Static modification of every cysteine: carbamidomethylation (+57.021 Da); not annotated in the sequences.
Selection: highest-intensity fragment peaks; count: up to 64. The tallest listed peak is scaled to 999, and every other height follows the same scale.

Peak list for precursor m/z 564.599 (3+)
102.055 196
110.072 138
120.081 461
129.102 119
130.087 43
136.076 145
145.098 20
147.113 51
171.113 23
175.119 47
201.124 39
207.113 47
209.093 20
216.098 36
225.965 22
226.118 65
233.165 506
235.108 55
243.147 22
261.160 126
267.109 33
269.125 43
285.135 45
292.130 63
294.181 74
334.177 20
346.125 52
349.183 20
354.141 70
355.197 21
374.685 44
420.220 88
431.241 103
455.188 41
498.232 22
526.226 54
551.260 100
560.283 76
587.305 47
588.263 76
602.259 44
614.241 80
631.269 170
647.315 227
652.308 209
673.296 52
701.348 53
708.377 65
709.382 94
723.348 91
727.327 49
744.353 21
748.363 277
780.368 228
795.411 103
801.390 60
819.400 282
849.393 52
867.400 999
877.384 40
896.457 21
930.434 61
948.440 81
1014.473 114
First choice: no reliable match
Neutral mass: 1690.775 Da

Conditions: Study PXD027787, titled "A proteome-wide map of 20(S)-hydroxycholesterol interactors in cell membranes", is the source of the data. Origin (species): Mus musculus. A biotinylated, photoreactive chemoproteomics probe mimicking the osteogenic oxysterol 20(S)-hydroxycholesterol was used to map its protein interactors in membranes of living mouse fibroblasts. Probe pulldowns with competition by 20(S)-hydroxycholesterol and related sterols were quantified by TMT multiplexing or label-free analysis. Sample conditions: strain: NIH3T3; material: cell lysate; extract: biotinylated 20(S)-hydroxycholesterol probe pulldown. The enzyme used for digestion was trypsin. Fragmentation: HCD.